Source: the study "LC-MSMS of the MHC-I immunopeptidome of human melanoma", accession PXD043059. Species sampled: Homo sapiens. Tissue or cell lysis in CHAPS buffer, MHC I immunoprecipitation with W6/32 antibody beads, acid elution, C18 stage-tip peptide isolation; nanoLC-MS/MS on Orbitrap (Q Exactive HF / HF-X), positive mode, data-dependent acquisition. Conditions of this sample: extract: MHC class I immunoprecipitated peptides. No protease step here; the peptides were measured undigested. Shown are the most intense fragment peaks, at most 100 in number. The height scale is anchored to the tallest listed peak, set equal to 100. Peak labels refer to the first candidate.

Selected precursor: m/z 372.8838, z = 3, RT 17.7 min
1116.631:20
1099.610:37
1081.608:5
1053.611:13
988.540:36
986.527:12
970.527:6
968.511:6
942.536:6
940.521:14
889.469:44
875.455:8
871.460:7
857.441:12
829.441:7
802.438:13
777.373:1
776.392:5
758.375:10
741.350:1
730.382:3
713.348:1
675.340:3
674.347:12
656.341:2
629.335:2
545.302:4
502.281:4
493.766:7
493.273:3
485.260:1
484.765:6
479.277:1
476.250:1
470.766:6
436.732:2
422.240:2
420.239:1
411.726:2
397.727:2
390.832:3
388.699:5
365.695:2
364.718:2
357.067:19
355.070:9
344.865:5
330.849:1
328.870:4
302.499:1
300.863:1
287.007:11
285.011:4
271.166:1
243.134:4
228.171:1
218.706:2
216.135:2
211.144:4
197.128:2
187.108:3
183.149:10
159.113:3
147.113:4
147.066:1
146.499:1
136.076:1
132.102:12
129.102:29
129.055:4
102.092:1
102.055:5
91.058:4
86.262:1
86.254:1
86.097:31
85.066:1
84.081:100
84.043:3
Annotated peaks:
132.102	y1 +L
545.302	y4 +RQE
674.347	y5 +E
802.438	y6 +K
889.469	y7 +S
988.540	y8 +V
228.171	b2 +KV
364.718	b6^2
493.273	b8^2 +QE
243.134	y2-H2O
656.341	y5-H2O
871.460	y7-H2O
436.732	y7-NH3^2
970.527	y8-H2O
211.144	b2-NH3
420.239	b7-NH3^2
968.511	b8-NH3
484.765	b8-NH3^2
1116.631	parent
84.043	imm E-H2O
84.081	imm K-NH3
86.097	imm L/I
102.055	imm E
Leading candidate: KVSKERQEL
ID confidence: confident, 99%
Chemical formula: C47H85N15O16 | Calculated mass: 1115.6299 Da | Bonds covered: 7 of 8 | Taxon: Homo sapiens | Residues the ladder does not order: Q7-E8